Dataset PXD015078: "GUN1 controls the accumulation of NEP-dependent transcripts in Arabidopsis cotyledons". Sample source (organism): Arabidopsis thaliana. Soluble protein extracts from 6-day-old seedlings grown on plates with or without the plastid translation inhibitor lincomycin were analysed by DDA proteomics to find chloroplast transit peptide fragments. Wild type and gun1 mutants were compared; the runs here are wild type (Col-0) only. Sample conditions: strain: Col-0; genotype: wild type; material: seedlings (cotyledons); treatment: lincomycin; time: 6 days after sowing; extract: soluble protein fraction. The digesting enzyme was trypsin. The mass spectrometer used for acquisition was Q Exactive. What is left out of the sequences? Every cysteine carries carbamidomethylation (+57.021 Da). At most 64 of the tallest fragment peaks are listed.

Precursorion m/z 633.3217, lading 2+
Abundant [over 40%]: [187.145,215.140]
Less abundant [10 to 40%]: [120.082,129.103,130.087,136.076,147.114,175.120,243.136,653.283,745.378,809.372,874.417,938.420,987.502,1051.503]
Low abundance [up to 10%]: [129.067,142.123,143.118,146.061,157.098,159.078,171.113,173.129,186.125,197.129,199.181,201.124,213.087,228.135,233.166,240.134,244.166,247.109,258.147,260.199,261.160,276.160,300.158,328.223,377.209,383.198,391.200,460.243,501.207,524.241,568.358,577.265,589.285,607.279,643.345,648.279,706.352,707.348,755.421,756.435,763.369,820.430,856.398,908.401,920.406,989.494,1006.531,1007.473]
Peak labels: y1+ +K (147.114) | y2+ +E (276.160) | y3+ +T (377.209) | y4+ +M(ox) (524.241) | y5+ +E (653.283) | y7+ +GV (809.372) | y8+ +E (938.420) | y9+ +L (1051.503) | b2+ +TL (215.140) | b3+ +L (328.223) | y1-H2O+ (129.103) | y1-NH3+ (130.087) | y2-H2O+ (258.147) | y4-CH4SO+ (460.243) | y5-CH4SO+ (589.285) | y7-CH4SO+ (745.378) | y8-CH4SO+ (874.417) | y8-H2O+ (920.406) | y9-CH4SO+ (987.502) | b2-H2O+ (197.129) | a2+ (187.145) | int GV (157.098) | int LE (243.136) | int LEG (300.158)
Rank 1: TLLEGVEM(ox)TEK
Confidence in the match: 0.99
Other possibilities: -
Share of listed intensity explained: 67% | Backbone bonds with an ion: 8 of 10 | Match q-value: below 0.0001 | Residues the ladder does not order: T1-L2, G5-V6